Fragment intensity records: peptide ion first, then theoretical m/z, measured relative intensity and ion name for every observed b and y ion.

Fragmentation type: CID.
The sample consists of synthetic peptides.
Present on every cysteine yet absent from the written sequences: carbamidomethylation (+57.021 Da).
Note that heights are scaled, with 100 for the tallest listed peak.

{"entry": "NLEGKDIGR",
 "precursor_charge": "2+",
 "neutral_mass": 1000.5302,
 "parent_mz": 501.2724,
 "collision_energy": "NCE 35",
 "MZ": [175.119,228.134,232.140,323.188,345.224,357.177,387.709,414.198,444.251,460.251,542.293,588.346,645.368,657.320,770.404,774.410,827.426],
 "relInt": [4,30,8,5,95,26,31,5,39,36,4,9,97,62,4,100,2],
 "ion": ["y1","b2","y2","y6++","y3","b3","y7++","b4","y8++","y4","b5","y5","y6","b6","b7","y7","b8"]}

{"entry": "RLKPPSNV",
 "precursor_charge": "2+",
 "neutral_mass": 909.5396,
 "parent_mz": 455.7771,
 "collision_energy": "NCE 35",
 "MZ": [118.086,232.129,248.174,270.192,296.700,319.161,340.216,377.727,397.238,398.287,416.214,495.340,513.267,592.393,641.362,679.425,754.446,793.468],
 "relInt": [5,5,2,59,14,5,48,55,100,93,36,9,75,7,91,9,30,9],
 "ion": ["y1","y2","b4++","b2","b5++","y3","b6++","y7++","b7++","b3","y4","b4","y5","b5","y6","b6","y7","b7"]}

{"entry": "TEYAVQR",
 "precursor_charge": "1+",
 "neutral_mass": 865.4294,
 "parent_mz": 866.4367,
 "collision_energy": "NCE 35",
 "MZ": [303.178,394.161,402.246,465.198,473.283,564.266,636.346,692.325,765.389],
 "relInt": [2,7,2,9,2,4,100,2,2],
 "ion": ["y2","b3","y3","b4","y4","b5","y5","b6","y6"]}

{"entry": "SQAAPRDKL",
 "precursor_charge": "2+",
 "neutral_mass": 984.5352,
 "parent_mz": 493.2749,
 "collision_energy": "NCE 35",
 "MZ": [216.098,260.197,287.135,306.167,314.692,350.211,358.172,363.680,375.224,385.730,427.728,449.759,455.225,531.325,611.326,628.378,699.415,726.353,770.452,854.448],
 "relInt": [59,6,46,1,3,1,16,2,3,17,13,7,3,3,5,91,45,13,100,3],
 "ion": ["b2","y2","b3","b6++","y5++","y6++","b4","b7++","y3","y7++","b8++","y8++","b5","y4","b6","y5","y6","b7","y7","b8"]}

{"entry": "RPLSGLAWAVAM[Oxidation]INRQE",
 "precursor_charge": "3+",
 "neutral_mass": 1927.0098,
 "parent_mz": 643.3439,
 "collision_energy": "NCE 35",
 "MZ": [276.119,403.695,432.220,439.213,441.253,476.772,488.748,511.299,524.266,526.306,546.263,561.825,617.306,624.383,635.342,659.347,691.884,695.420,748.906,806.383,826.956,877.420,881.499,890.986,952.536,976.488,1051.605,1122.642],
 "relInt": [6,2,14,4,6,21,4,1,2,20,22,20,30,5,7,8,62,4,39,9,100,8,4,64,7,2,5,1],
 "ion": ["y2","y6++","y3","y7++","b8++","b9++","y8++","b5","y9++","b10++","y4","b11++","y10++","b6","b12++","y5","b13++","b7","b14++","y6","b15++","y7","b8","b16++","b9","y8","b10","b11"]}